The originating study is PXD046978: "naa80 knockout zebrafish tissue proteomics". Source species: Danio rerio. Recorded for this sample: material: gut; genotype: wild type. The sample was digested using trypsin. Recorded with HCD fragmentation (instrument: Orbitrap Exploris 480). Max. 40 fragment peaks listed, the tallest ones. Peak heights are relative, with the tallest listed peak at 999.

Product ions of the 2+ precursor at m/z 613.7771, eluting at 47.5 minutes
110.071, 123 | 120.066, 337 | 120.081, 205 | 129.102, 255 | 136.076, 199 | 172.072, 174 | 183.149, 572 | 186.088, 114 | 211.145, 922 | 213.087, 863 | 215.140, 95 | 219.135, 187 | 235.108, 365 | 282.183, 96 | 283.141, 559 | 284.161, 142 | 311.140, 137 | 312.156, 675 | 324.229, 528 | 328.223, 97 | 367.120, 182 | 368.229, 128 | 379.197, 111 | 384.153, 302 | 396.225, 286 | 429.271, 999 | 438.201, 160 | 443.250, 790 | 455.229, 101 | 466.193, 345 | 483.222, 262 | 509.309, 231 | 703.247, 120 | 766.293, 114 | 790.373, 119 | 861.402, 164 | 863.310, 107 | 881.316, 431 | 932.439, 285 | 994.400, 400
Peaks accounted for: 120.066 (y1); 766.293 (b6); 881.316 (b7); 994.400 (b8); 215.140 (y2-18); 328.223 (y3-18); 443.250 (y4-18); 863.310 (b7-18); 379.197 (a3); 136.076 (Y immonium)
Peptide: YKDEDDDLIT
ID confidence: 85%
Formula: C52H79N11O23
Calculated mass: 1225.5350 Da
Matched intensity: 22%
Bonds covered: 4 of 9
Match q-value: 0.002
Source protein: Protein TFG (tfg, Q6P0G5)
Neutral mass: 1225.540 Da
Order not fixed by the main ion series: Y1-D6